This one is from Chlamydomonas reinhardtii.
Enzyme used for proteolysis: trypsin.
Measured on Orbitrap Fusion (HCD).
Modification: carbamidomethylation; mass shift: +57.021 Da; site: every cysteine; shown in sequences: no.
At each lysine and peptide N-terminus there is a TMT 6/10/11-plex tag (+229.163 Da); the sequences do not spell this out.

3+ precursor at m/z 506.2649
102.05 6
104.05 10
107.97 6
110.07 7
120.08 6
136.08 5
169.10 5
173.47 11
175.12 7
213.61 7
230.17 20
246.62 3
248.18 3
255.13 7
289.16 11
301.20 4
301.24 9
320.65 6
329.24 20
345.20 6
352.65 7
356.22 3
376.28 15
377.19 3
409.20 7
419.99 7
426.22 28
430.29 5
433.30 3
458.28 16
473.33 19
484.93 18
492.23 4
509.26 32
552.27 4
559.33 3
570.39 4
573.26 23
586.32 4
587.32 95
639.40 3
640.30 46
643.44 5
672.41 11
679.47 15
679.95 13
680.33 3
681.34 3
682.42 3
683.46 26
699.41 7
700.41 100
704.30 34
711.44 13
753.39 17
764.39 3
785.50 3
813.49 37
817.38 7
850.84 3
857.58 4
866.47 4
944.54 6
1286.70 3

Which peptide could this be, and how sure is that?
DLELLMM(+15.99)HNR 0.99

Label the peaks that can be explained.
102.05 → imm(E)
104.05 → imm(M)
110.07 → imm(H)
175.12 → y1
213.61 → y3²⁺
230.17 → cleaved tag
289.16 → y2
320.65 → y5-CH4SO²⁺
345.20 → b1
352.65 → y5²⁺
356.22 → LEL internal
377.19 → y6-CH4SO²⁺
409.20 → y6²⁺
426.22 → y3
430.29 → a2
458.28 → b2
484.93 → parent-CH4SO³⁺
509.26 → y4-CH4SO
559.33 → a3
573.26 → y4
587.32 → b3
640.30 → y5-CH4SO
672.41 → a4
700.41 → b4
704.30 → y5
753.39 → y6-CH4SO
785.50 → a5
813.49 → b5
817.38 → y6
866.47 → y7-CH4SO
944.54 → b6